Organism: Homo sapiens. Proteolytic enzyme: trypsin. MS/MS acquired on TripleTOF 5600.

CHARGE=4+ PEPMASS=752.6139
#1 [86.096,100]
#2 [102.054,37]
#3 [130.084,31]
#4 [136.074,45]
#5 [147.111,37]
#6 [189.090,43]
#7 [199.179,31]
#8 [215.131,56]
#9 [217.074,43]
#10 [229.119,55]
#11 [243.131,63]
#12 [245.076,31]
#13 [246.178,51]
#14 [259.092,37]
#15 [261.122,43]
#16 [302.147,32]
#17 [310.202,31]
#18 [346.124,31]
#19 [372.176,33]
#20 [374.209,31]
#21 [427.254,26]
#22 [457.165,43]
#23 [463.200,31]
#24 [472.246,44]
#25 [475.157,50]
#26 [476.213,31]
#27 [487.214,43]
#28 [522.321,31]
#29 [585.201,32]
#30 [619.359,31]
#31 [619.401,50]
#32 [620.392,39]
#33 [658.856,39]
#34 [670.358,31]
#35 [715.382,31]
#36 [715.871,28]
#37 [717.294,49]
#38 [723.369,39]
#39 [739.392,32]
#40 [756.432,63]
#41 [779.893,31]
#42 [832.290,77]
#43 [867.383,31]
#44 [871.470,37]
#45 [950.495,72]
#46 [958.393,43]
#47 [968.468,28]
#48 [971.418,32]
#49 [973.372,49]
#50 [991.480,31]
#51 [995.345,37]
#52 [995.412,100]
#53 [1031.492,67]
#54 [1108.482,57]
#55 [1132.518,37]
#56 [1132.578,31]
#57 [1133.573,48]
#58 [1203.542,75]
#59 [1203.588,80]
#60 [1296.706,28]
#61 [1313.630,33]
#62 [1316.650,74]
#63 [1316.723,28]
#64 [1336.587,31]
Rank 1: SEEELEDYIVEIEILATC[+57.0215]DHPYIVK (0.99)
Formula: C134H207N29O47S | Calculated mass: 3006.4420 Da | Organism: Homo sapiens
Matched peaks: imm L/I (86.096) | imm E (102.054) | y1-NH3 (130.084) | imm Y (136.074) | y1 (147.111) | a2 (189.090) | y2 (246.178) | b3 (346.124) | internal EEL (372.176) | internal PYI (374.209) | internal EILA (427.254) | b4-H2O (457.165) | y4 (522.321) | y12++ (715.382) | b6 (717.294) | y6 (756.432) | y13++ (779.893) | y7 (871.470) | y16++ (950.495) | y8 (1031.492) | b9 (1108.482) | y10 (1203.588) | y11 (1316.650) | b11 (1336.587)